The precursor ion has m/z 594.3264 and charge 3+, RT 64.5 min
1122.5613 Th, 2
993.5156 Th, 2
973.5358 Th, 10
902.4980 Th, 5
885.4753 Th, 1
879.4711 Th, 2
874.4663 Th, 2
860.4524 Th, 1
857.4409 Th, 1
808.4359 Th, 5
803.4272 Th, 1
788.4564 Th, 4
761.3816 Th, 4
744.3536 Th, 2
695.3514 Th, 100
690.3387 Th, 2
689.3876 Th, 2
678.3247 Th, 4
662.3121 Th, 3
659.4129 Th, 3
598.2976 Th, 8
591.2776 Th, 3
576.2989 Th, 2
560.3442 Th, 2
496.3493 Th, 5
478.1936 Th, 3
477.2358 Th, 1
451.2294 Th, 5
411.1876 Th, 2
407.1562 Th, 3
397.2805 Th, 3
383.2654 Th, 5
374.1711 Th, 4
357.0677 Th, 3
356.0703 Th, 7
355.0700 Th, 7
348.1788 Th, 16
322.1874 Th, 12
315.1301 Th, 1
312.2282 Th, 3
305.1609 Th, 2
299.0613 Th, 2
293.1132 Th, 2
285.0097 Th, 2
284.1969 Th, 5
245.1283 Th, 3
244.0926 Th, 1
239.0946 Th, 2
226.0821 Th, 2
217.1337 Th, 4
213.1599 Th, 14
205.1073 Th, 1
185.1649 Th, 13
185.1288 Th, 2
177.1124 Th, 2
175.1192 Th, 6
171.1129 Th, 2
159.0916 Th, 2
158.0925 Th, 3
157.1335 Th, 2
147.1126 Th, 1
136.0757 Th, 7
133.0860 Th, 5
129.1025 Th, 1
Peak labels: 695.3514 is y5; 348.1788 is y5++; 213.1599 is b2; 185.1649 is a2; 322.1874 is y2; 973.5358 is b9; 598.2976 is y4; 136.0757 is imm(Y); 175.1192 is y1; 496.3493 is b5; 451.2294 is y3; 383.2654 is b4; 902.4980 is b8; 808.4359 is y6; 284.1969 is int LVA; 217.1337 is int PF-CO; 374.1711 is int PFE; 788.4564 is b7; 678.3247 is y5-NH3; 659.4129 is b6; 397.2805 is int LVAL; 312.2282 is b3; 407.1562 is int YEN; 245.1283 is int PF; 158.0925 is y1-NH3; 478.1936 is int YENA; 993.5156 is y8; 293.1132 is int YE; 879.4711 is y7; 171.1129 is int VA; 185.1288 is int AL; 157.1335 is int AL-CO; 305.1609 is y2-NH3; 226.0821 is int EN-H2O; 1122.5613 is y9; 244.0926 is int EN; 315.1301 is int ENA; 885.4753 is b8-NH3; 477.2358 is int ALYE
Proposed peptides:
* VLVALYENAIPFEFR, high, 99%
Molecular formula: C86H129N19O22 | Error: +0.8 ppm | Explained intensity: 81% | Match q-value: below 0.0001 | Source protein: Glutathione S-transferase (H16_B2514, Q0JY78) | Protein positions: 15-29 | Measured neutral mass: 1779.957 Da

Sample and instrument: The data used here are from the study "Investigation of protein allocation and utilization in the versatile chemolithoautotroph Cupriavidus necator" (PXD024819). The sample material stems from Cupriavidus necator H16. Recorded for this sample: strain: H16 (DSM 428); genome: GCA_000009285.2; material: whole cells; setting: chemostat steady state; medium: minimal medium, ammonium limitation (fructose carbon source); dilution rate: 0.20 per hour. Enzyme: trypsin. Instrument: Q Exactive HF (fragmentation by HCD).